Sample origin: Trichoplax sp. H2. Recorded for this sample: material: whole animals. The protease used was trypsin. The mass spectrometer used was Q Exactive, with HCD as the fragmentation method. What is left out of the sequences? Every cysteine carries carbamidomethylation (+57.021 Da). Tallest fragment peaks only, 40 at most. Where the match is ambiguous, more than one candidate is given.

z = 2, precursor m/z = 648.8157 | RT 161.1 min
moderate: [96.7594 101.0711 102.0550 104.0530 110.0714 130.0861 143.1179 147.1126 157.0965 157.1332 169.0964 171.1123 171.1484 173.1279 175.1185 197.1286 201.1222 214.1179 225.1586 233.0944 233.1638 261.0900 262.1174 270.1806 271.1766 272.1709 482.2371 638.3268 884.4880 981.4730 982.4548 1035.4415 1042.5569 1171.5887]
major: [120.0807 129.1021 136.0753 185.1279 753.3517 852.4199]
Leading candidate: LAMEVDGVYGSR
Posterior probability: 0.99
PTMs: none | Formula: C55H89N15O19S | Mass error: -0.9 ppm | Explained intensity: 38% | Protein match: Galactokinase (TRIADDRAFT_53667, B3RPU6) | Measured neutral mass: 1295.617 Da | Stretches of unproven order: L1-A2, G7-V8, Y9-S11
Peaks accounted for: 102.0550 [imm E]; 104.0530 [imm M]; 136.0753 [imm Y]; 157.1332 [a2]; 175.1185 [y1]; 185.1279 [b2]; 482.2371 [y4]; 638.3268 [y6]; 753.3517 [y7]; 852.4199 [y8]; 981.4730 [y9]